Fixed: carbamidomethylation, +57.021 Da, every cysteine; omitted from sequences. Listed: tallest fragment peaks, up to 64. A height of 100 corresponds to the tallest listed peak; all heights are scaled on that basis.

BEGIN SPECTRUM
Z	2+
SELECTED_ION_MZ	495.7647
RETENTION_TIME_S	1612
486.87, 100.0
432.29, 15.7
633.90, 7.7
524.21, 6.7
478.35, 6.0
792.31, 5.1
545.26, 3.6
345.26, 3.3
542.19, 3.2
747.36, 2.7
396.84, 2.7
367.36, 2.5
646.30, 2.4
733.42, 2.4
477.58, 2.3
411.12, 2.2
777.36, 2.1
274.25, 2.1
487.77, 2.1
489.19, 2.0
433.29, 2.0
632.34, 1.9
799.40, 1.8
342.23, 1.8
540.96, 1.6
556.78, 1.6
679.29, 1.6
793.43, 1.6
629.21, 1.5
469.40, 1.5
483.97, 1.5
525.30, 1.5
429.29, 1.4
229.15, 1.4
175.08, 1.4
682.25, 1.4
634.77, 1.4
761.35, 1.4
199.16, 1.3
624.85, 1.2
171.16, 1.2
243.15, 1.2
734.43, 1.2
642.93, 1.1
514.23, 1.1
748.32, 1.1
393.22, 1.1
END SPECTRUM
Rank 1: QETSISAVR, very strong
PTMs: none | Formula: C40H71N13O16 | Calculated mass: 989.5142 Da | Mass error: +0.7 ppm | Share of listed intensity explained: 64% | Cleavages seen: 5 of 8 | From protein: Echinoderm microtubule-associated protein-like 1 (CGI_10005339, K1PWP8) | Species: Magallana gigas | Residues the ladder does not order: Q1-E2, T3-S4, V8-R9
Labelled peaks:
ion	m/z
y2+	274.25
y3+	345.26
y7++	367.36
y4+	432.29
y4+ 13C	433.29
p-H2O++	486.87
b5-NH3+	542.19
y5+	545.26
b6+	646.30
y7+	733.42
y7+ 13C	734.43

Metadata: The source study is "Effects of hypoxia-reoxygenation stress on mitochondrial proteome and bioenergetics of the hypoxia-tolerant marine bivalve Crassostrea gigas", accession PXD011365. The sample material stems from Magallana gigas. Sample details: material: gill mitochondria; extract: phosphoprotein-enriched mitochondrial proteins. The enzyme used for digestion was trypsin. Note that fragmentation was by CID. Fragment m/z values are accurate only to about 0.5.